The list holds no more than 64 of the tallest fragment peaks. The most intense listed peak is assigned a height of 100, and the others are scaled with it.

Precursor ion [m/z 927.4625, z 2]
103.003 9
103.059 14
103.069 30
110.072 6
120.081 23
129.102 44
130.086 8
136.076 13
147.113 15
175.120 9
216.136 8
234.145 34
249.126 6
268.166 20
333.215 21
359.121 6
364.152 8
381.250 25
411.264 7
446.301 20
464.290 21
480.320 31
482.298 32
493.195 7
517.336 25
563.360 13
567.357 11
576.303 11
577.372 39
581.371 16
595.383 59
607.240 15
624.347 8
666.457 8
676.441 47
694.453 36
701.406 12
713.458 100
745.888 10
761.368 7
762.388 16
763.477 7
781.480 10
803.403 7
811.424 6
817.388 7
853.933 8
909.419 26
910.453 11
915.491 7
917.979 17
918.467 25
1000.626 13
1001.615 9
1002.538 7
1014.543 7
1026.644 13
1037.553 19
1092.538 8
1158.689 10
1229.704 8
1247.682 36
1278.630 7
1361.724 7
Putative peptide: FTDENPIKFWNEVSK - high
Modifications: none | Theoretical neutral mass: 1852.8996 Da | Precursor error: +5.9 ppm | Share of listed intensity explained: 33% | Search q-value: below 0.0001 | Protein: N-glycosylase/DNA lyase (MMP0304, Q6M0G7) | Organism: Methanococcus maripaludis | Precursor neutral mass: 1852.910 Da | Residues whose order the peaks leave open: P6-I7, K8-F9, N11-E12
Fragment annotation:
imm. F	120.08
y1-H2O	129.10
y1-NH3	130.09
y1	147.11
y2-H2O	216.14
y2	234.15
b2	249.13
y3	333.22
internal DEN	359.12
b3	364.15
b4	493.20
y5	576.30
b5	607.24
y10^2	624.35
y12^2	745.89
b12^2	761.37
y6	762.39
y13^2	803.40
b7	817.39
y14^2	853.93
p-H2O^2	918.47
y8	1037.55
b9	1092.54
y10	1247.68
b10	1278.63
y11	1361.72

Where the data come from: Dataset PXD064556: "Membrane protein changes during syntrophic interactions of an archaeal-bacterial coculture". The study's record names Nitratidesulfovibrio vulgaris str. Hildenborough and Methanococcus maripaludis S2. Recorded for this sample: treatment: monoculture; material: whole cells; medium: CCMA medium, anaerobic, 37 °C; time: stationary phase. Digestion: trypsin. Mass spectrometer Orbitrap Exploris 480, fragmentation HCD.